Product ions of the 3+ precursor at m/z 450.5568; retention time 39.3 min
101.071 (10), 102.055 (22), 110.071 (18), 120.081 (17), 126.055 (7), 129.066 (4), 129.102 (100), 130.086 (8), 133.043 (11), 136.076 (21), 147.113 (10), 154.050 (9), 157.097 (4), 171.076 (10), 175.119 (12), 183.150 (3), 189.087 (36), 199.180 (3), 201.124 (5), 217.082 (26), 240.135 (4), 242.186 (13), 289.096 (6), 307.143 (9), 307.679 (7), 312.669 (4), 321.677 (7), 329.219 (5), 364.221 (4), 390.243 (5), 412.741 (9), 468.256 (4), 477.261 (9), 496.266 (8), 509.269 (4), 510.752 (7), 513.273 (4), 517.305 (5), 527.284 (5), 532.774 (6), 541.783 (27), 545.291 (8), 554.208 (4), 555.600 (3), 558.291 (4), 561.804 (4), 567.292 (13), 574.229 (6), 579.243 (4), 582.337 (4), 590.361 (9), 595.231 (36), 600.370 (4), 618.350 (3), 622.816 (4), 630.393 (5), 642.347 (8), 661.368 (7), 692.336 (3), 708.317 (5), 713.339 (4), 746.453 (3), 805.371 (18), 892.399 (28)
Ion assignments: 129.102 (y1-H2O) | 189.087 (a2) | 595.231 (y4) | 892.399 (y7) | 217.082 (b2) | 102.055 (Imm-E) | 805.371 (y6) | 567.292 (y9 2+) | 133.043 (Imm-C(cam)) | 147.113 (y1) | 101.071 (Imm-Q) | 307.143 (y2) | 545.291 (b5) | 642.347 (b6) | 130.086 (y1-NH3) | 321.677 (b6 2+) | 510.752 (y8 2+) | 329.219 (internal-LKS) | 708.317 (y5) | 527.284 (b5-H2O) | 312.669 (b6-H2O 2+) | 622.816 (y10-H2O 2+) | 558.291 (y9-H2O 2+)
Ranked matches:
1) SELKSPIC[+57.0215]QC[+57.0215]K: very high, 99%
Modifications: carbamidomethylation on C8 and carbamidomethylation on C10 | Chemical formula: C55H96N16O19S2 | Theoretical neutral mass: 1348.6479 Da | Precursor mass error: +0.5 ppm | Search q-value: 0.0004 | Order not shown by the fragments: S1-E2, C8-Q9

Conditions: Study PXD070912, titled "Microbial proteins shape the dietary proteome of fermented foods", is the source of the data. Sample conditions: material: tempeh; extract: SDS lysate, S-Trap tryptic peptides. The protease used was trypsin. Mass spectrometer Orbitrap Exploris 480, fragmentation HCD.